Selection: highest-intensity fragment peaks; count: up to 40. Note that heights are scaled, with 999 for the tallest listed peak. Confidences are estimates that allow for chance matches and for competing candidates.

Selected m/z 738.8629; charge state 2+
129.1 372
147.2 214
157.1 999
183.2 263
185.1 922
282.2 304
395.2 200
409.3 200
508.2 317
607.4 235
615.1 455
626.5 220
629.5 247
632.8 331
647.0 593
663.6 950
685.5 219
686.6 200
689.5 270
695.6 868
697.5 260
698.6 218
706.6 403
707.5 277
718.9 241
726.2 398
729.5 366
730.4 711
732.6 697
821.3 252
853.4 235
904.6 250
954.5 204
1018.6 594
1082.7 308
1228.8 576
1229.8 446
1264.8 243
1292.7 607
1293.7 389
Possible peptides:
1. SPPINM[Oxidation]DVVVM[Oxidation]SR: firm
Calculated monoisotopic mass: 1475.7112 Da
Precursor error: +0.0 ppm
Intensity explained: 47%
Bond coverage: 9 of 12
Protein match: Alveolin domain containing intermediate filament IMC14 (ALV9, A0A125YGR4)
Organism: Toxoplasma gondii
Stretches of unproven order: N5-M6, M11-R13
Annotation:
- 157.1: a2
- 185.1: b2
- 282.2: b3
- 395.2: b4
- 409.3: y3
- 508.2: y4
- 607.4: y5
- 647.0: y11^2+
- 689.5: y6-17
- 695.6: y12^2+
- 706.6: y6
- 729.5: parent-18^2+
- 821.3: y7
- 853.4: b8-17
- 1082.7: y9
- 1292.7: y11
- 1293.7: y11 iso1

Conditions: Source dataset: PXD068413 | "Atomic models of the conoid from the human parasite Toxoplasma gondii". The sample material stems from Toxoplasma gondii. The digestion used trypsin. Spectra were acquired on Orbitrap Eclipse. Fragments were measured at unit resolution, so match them within 0.5 m/z.